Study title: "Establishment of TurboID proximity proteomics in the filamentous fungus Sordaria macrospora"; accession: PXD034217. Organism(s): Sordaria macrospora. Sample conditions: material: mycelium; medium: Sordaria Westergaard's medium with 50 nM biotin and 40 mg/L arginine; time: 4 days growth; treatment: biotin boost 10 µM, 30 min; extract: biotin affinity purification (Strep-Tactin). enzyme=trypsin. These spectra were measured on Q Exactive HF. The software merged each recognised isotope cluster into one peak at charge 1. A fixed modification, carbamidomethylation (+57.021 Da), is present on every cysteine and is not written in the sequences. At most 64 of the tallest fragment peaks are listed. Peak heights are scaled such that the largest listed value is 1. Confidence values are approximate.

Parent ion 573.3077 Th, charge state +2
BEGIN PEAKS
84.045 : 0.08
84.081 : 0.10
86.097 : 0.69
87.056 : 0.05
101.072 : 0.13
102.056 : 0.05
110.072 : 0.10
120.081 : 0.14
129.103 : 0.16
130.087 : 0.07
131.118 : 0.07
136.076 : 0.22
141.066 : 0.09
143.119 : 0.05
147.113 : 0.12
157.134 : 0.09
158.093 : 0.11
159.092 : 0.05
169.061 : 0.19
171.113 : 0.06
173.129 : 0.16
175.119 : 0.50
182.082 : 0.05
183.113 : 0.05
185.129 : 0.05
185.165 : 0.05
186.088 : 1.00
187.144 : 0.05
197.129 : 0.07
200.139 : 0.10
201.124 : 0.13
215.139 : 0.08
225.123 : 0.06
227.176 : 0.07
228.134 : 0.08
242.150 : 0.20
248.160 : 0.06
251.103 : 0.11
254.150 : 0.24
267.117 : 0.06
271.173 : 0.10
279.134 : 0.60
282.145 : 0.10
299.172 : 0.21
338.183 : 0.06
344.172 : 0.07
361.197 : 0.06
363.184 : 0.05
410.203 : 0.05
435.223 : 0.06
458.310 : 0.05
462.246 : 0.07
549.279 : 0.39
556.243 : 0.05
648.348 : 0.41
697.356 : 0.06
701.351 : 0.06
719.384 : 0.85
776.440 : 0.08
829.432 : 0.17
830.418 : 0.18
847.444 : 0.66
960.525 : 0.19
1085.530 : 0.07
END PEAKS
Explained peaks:
175.119 y1 +R
361.197 y2 +W
462.246 y3 +T
549.279 y4 +S
648.348 y5 +V
719.384 y6 +A
847.444 y7 +Q
960.525 y8 +I
186.088 b2 +AN
299.172 b3 +I
344.172 y2-NH3
829.432 y7-H2O
830.418 y7-NH3
169.061 b2-NH3
282.145 b3-NH3
410.203 b4-NH3
158.093 a2
143.119 internal AV-CO
171.113 internal AV
200.139 internal NI-CO
228.134 internal NI
242.150 internal IQ
84.045 Q-NH3 immonium
86.097 L/I immonium
87.056 N immonium
101.072 Q immonium
159.092 W immonium
Proposed peptide: ANIQAVSTWR (99%)
Mods: none | Elemental formula: C50H80N16O15 | Error: +1.7 ppm | Backbone bonds with an ion: 8 of 9 | Organism: Sordaria macrospora